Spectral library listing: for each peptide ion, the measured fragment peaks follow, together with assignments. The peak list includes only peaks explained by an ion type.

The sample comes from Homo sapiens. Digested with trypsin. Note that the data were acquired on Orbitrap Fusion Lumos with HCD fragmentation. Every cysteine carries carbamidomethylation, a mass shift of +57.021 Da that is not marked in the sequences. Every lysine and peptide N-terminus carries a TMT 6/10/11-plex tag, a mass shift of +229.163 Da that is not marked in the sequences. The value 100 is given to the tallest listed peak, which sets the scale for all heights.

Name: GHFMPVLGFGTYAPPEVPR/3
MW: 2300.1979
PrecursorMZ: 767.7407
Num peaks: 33
120.080 40 imm F
136.075 20 imm Y
169.133 29 int(PV-CO)
175.118 13 y1
197.128 10 int(PV)
230.169 30 whole tag
272.170 19 y2
286.163 26 b3²⁺
347.697 12 y6²⁺
351.683 37 b4²⁺
371.240 14 y3
400.211 18 b5²⁺
423.224 13 int(PPEV)
424.250 31 b2
449.744 25 b6²⁺
534.797 15 b8²⁺
543.324 12 a3
571.319 44 b3
597.335 18 y5
674.366 14 a4
677.359 13 y6-NH3
694.388 71 y6
702.360 100 b4
765.425 31 y7
870.489 10 a6
898.479 20 b6
928.485 22 y8
1011.559 11 b7
1029.533 11 y9
1068.577 12 b8
1086.557 18 y10
1290.642 13 y12
1291.653 14 y12+i
Certainty: firm